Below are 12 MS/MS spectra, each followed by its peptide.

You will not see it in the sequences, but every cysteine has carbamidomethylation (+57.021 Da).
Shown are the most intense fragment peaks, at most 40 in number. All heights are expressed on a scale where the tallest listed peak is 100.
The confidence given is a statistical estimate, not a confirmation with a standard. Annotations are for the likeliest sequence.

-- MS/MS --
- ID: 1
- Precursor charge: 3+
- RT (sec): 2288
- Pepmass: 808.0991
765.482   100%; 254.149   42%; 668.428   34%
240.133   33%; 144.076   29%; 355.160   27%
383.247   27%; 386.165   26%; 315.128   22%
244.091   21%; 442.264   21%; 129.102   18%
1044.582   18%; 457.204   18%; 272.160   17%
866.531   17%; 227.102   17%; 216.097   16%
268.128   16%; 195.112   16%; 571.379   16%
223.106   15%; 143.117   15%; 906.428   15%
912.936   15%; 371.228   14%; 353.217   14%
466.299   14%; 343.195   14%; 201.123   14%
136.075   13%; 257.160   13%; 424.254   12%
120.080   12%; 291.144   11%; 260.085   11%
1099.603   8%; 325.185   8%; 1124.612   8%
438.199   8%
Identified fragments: 765.482: y7 | 254.149: b3-H2O | 668.428: y6 | 355.160: int. PEQ | 383.247: y7++ | 442.264: b5 | 129.102: y1-H2O | 272.160: b3 | 866.531: y8 | 227.102: int. PE | 195.112: int. PP | 571.379: y5 | 371.228: b4 | 353.217: b4-H2O | 201.123: int. SL | 424.254: b5-H2O | 1124.612: y10
Proposed sequence: ASLVALPEQTASEEETPPPLLTK as its M+1 isotope
Match confidence: 0.90
Theoretical neutral mass: 2420.2686 Da; Intensity explained: 53%; Bonds covered: 8 of 22

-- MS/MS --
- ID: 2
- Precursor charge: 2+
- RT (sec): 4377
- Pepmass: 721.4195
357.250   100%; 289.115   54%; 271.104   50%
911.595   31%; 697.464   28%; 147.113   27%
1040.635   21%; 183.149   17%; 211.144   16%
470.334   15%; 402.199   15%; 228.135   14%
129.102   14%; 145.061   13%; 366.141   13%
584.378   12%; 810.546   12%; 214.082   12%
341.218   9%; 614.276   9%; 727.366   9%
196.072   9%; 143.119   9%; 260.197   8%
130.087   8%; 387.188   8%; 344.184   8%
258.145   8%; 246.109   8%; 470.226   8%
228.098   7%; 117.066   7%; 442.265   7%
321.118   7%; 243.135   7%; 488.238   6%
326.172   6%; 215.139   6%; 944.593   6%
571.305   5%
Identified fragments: 357.250: y3 | 289.115: b3 | 271.104: b3-H2O | 911.595: y8 | 697.464: y6 | 147.113: y1 | 1040.635: y9 | 183.149: int. IP-CO | 211.144: int. IP | 470.334: y4 | 402.199: b4 | 228.135: int. LN | 129.102: y1-H2O | 145.061: b1 | 584.378: y5 | 810.546: y7 | 214.082: b2-H2O | 341.218: int. LLN | 614.276: b6-H2O | 727.366: b7-H2O | 260.197: y2 | 130.087: y1-NH3 | 387.188: int. SGLE | 344.184: int. LET | 258.145: int. SGL | 117.066: a1 | 442.265: int. TLLN | 243.135: int. LE | 326.172: int. LET-H2O | 215.139: int. TL
Proposed sequence: [Carbamyl]-TSGLETLLNIPIK
Match confidence: 0.99
Theoretical neutral mass: 1440.8188 Da; Mass error: +3.9 ppm; Intensity explained: 88%; Bonds covered: 11 of 12

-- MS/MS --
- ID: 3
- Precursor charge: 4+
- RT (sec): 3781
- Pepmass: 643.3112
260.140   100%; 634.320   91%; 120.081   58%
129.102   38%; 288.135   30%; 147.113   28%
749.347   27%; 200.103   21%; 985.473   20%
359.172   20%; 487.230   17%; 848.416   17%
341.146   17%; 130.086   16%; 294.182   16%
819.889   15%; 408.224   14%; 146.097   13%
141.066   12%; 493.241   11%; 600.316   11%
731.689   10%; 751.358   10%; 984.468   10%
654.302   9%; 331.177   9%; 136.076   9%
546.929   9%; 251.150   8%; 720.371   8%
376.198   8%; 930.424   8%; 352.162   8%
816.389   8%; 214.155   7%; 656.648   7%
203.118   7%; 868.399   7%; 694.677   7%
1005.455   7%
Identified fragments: 634.320: y5 | 120.081: imm. F | 129.102: y1-H2O | 147.113: y1 | 749.347: y6 | 200.103: int. AQ | 985.473: y8 | 848.416: y7 | 341.146: int. PEN | 130.086: y1-NH3 | 294.182: y2 | 819.889: y13++ | 408.224: y3 | 493.241: y8++ | 751.358: y12++ | 984.468: y16++ | 546.929: y13+++ | 251.150: int. LH | 352.162: int. HVD | 656.648: y16+++
Proposed sequence: [Acetyl]-TFAQLSELHCDKLHVDPENFK
Match confidence: 0.99
Theoretical neutral mass: 2569.2271 Da; Mass error: -4.4 ppm; Intensity explained: 59%; Bonds covered: 10 of 20

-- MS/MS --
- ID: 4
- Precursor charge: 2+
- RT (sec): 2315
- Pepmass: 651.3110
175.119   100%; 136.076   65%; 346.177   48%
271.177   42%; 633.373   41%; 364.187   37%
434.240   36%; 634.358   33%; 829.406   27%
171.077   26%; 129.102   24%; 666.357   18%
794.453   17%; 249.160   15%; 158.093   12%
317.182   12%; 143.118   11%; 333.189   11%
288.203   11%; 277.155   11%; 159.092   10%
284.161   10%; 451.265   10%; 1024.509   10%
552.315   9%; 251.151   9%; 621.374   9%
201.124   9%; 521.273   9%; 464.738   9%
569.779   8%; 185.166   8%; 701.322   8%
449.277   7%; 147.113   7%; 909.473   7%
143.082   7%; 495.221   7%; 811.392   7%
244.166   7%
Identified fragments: 175.119: y1 | 136.076: imm. Y | 271.177: y2-NH3 | 434.240: y3-NH3 | 666.357: y5 | 794.453: y6 | 249.160: int. YI-CO | 158.093: y1-NH3 | 288.203: y2 | 277.155: int. YI | 451.265: y3 | 1024.509: y8 | 552.315: y4 | 569.779: y9++ | 909.473: y7
Proposed sequence: YNDDKNTYIR
Match confidence: 0.99
Theoretical neutral mass: 1300.6048 Da; Mass error: +2.0 ppm; Intensity explained: 48%; Bonds covered: 9 of 9

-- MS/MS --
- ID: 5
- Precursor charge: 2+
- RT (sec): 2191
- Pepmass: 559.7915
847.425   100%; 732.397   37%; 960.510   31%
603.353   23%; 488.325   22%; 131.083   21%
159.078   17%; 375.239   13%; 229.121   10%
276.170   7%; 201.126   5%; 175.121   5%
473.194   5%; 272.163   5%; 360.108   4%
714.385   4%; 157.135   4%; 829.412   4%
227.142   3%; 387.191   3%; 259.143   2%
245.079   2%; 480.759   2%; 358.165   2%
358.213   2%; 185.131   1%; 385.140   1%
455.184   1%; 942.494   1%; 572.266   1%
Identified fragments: 847.425: y7 | 732.397: y6 | 960.510: y8 | 603.353: y5 | 488.325: y4 | 131.083: a2 | 159.078: b2 | 375.239: y3 | 229.121: int. ID | 276.170: y2 | 201.126: int. VT | 175.121: y1 | 473.194: int. IDED | 272.163: b3 | 360.108: int. DED | 714.385: y6-H2O | 157.135: int. AI-CO | 829.412: y7-H2O | 387.191: b4 | 259.143: y2-NH3 | 245.079: int. DE | 480.759: y8++ | 358.165: int. IDE | 358.213: y3-NH3 | 185.131: int. AI | 942.494: y8-H2O
Proposed sequence: SAIDEDIVTR
Match confidence: 0.99
Theoretical neutral mass: 1117.5615 Da; Mass error: +6.2 ppm; Intensity explained: 98%; Bonds covered: 8 of 9

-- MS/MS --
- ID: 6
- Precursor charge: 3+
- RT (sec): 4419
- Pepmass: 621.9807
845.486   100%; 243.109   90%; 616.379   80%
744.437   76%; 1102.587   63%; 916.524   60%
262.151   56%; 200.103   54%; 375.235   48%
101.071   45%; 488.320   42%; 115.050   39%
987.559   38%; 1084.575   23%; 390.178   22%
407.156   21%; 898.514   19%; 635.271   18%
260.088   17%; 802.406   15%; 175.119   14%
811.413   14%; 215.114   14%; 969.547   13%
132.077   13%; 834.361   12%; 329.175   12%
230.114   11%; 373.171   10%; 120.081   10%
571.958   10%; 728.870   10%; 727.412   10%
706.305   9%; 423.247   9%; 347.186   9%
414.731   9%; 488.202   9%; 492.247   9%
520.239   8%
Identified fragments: 845.486: y7 | 243.109: b2 | 616.379: y5 | 744.437: y6 | 1102.587: y10 | 916.524: y8 | 262.151: y2 | 375.235: y3 | 101.071: imm. Q | 488.320: y4 | 115.050: b1 | 987.559: y9 | 1084.575: y10-H2O | 390.178: b3 | 407.156: int. FGSD | 898.514: y8-H2O | 260.088: int. GSD | 802.406: y15-H2O++ | 175.119: y1 | 811.413: y15++ | 215.114: a2 | 969.547: y9-H2O | 230.114: int. TQ | 373.171: int. GSDL | 120.081: imm. F | 728.870: y14-H2O++ | 727.412: y6-NH3 | 423.247: y7++ | 414.731: y7-NH3++
Proposed sequence: [Carbamyl]-AQFGSDLDAATQQLLSR
Match confidence: 0.99
Theoretical neutral mass: 1862.9123 Da; Mass error: +4.3 ppm; Intensity explained: 86%; Bonds covered: 13 of 16

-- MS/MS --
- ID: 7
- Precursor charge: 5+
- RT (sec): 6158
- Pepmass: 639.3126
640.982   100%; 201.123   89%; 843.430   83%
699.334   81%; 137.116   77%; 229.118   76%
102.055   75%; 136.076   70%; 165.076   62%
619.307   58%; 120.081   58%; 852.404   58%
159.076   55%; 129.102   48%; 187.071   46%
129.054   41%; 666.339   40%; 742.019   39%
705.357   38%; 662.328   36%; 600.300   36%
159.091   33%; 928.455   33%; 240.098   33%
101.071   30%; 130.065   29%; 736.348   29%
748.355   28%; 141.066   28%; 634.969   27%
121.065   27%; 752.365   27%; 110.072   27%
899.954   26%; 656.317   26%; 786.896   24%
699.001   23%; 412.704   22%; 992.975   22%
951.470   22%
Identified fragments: 102.055: imm. E | 136.076: imm. Y | 619.307: y14+++ | 852.404: b7 | 159.076: a2 | 187.071: b2 | 666.339: int. PREPW | 705.357: y10++ | 662.328: y15+++ | 600.300: y13+++ | 159.091: imm. W | 928.455: y14++ | 101.071: imm. Q | 899.954: y13++ | 786.896: y11++ | 992.975: y15++ | 951.470: b8
Proposed sequence: GEPREPWVEQEGPEYWDRETQKYKR
Match confidence: 0.90
Theoretical neutral mass: 3191.5061 Da; Mass error: +6.4 ppm; Intensity explained: 39%; Bonds covered: 8 of 24

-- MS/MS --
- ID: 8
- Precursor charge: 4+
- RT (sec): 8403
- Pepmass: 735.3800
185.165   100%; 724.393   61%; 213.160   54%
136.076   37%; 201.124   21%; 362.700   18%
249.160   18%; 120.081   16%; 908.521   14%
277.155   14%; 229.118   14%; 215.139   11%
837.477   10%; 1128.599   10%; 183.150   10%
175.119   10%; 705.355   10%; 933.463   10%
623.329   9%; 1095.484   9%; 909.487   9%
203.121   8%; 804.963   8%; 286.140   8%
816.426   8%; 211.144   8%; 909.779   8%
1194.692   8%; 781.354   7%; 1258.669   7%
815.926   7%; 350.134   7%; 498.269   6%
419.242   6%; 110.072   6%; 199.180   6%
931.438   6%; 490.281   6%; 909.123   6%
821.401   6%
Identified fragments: 185.165: a2 | 724.393: y6 | 213.160: b2 | 136.076: imm. Y | 201.124: int. VT | 362.700: y6++ | 249.160: int. IY-CO | 908.521: y8 | 277.155: int. IY | 229.118: int. LD | 837.477: y7 | 1128.599: y10 | 183.150: int. PI-CO | 175.119: y1 | 816.426: y14++ M+1 | 211.144: int. PI | 815.926: y14++ | 350.134: int. YEG | 419.242: y3 | 110.072: imm. H | 490.281: y4 | 909.123: y25+++
Proposed sequence: IVLDSGDGVTHNVPIYEGYALPHAIMR as its M+1 isotope
Match confidence: 0.90
Theoretical neutral mass: 2936.4855 Da; Intensity explained: 75%; Bonds covered: 9 of 26

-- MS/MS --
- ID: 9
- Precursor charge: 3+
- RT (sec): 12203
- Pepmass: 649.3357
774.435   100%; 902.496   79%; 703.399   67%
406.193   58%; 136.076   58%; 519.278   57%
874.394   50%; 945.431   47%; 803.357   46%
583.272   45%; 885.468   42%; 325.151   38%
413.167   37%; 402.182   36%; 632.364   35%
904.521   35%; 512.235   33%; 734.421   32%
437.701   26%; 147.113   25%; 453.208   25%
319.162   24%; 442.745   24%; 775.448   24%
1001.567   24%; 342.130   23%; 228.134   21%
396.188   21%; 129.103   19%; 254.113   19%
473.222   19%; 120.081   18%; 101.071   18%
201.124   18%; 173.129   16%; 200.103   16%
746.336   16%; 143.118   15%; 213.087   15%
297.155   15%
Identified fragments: 774.435: y8 | 902.496: y9 | 703.399: y7 | 406.193: y4 | 136.076: imm. Y | 519.278: y5 | 874.394: b9 | 945.431: b10 | 803.357: b8 | 583.272: b6 | 885.468: y9-NH3 | 413.167: b4 | 632.364: y6 | 512.235: b5 | 147.113: y1 | 319.162: y3 | 442.745: y9-H2O++ | 1001.567: y10 | 342.130: b3 | 228.134: int. VQ | 129.103: y1-H2O | 101.071: imm. Q | 201.124: int. LS | 173.129: int. LS-CO | 200.103: int. QA | 746.336: b7 | 213.087: b2
Proposed sequence: PDEAVAYGAAVQAAILSGDK
Match confidence: 0.99
Theoretical neutral mass: 1944.9793 Da; Mass error: +3.1 ppm; Intensity explained: 76%; Bonds covered: 17 of 19

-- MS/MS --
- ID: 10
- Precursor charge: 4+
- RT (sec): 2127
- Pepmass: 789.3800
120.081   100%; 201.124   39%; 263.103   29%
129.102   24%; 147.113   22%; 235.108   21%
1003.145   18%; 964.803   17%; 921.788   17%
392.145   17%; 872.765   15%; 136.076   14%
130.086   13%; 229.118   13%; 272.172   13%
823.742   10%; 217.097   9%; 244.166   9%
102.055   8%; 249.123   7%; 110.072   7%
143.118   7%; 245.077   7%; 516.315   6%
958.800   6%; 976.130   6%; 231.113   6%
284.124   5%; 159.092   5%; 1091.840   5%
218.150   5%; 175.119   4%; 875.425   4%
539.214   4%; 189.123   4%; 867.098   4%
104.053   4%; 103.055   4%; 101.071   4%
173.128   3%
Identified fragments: 120.081: imm. F | 201.124: y2-NH3 | 129.102: y1-H2O | 147.113: y1 | 1003.145: y25+++ | 964.803: y24+++ | 921.788: y23+++ | 872.765: y22+++ | 130.086: y1-NH3 | 823.742: y21+++ | 102.055: imm. E | 110.072: imm. H | 218.150: y2 | 104.053: imm. M
Proposed sequence: M[Oxidation]DEFFSEIEETRLNIDKISEHVEEAK
Match confidence: 0.90
Theoretical neutral mass: 3153.4812 Da; Mass error: +3.1 ppm; Intensity explained: 58%; Bonds covered: 7 of 25

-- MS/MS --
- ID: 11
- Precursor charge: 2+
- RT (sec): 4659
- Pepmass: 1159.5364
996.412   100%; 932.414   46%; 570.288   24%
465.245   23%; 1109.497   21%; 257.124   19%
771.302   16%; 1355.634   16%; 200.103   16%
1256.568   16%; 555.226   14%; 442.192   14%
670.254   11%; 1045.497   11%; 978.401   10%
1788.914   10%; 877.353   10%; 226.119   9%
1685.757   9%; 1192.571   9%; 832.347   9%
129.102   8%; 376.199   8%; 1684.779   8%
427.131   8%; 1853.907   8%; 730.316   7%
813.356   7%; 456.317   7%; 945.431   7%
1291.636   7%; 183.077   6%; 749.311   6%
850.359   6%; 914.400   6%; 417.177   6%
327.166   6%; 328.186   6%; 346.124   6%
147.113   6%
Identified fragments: 996.412: y8 | 932.414: y8-CH4SO | 570.288: int. PQTDK | 1109.497: y9 | 257.124: b3 | 771.302: y6 | 1355.634: y11 | 200.103: b2 | 1256.568: y10 | 555.226: y4 | 442.192: int. PQTD | 670.254: y5 | 1045.497: y9-CH4SO | 978.401: y8-H2O | 226.119: int. PQ | 1192.571: y10-CH4SO | 832.347: b8-H2O | 1684.779: y14 | 427.131: y3 | 730.316: int. PQTDKC | 945.431: b9-H2O | 1291.636: y11-CH4SO | 183.077: b2-NH3 | 749.311: b7 | 850.359: b8 | 327.166: int. PQT | 346.124: int. TED
Proposed sequence: AQGFTEDTIVFLPQTDKCM[Oxidation]T
Match confidence: 0.99
Theoretical neutral mass: 2317.0606 Da; Mass error: -1.0 ppm; Intensity explained: 79%; Bonds covered: 13 of 19

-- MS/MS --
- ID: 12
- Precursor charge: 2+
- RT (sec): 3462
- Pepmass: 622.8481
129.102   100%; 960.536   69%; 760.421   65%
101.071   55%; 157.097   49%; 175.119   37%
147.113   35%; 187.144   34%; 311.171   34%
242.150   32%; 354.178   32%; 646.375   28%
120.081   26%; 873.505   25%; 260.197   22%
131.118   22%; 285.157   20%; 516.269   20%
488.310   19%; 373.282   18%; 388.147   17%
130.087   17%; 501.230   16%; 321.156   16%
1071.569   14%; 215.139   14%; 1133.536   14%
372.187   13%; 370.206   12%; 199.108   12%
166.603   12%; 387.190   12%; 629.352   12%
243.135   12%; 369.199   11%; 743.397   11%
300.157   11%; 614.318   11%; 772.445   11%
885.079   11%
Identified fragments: 129.102: a1 | 960.536: y9 | 760.421: y7 | 101.071: imm. Q | 157.097: b1 | 147.113: y1 | 354.178: b3-H2O | 646.375: y6 | 873.505: y8 | 260.197: y2 | 285.157: b2 | 488.310: y4 | 373.282: y3 | 388.147: int. NSAD | 130.087: y1-NH3 | 1071.569: y10-NH3 | 372.187: b3 | 387.190: int. SADL | 629.352: y6-NH3 | 743.397: y7-NH3 | 300.157: int. ADL
Proposed sequence: [Carbamyl]-LQSLNSADLLK
Match confidence: 0.99
Theoretical neutral mass: 1243.6772 Da; Mass error: +3.6 ppm; Intensity explained: 64%; Bonds covered: 9 of 10

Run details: Source organism: Homo sapiens. For these spectra the fragmentation method was HCD.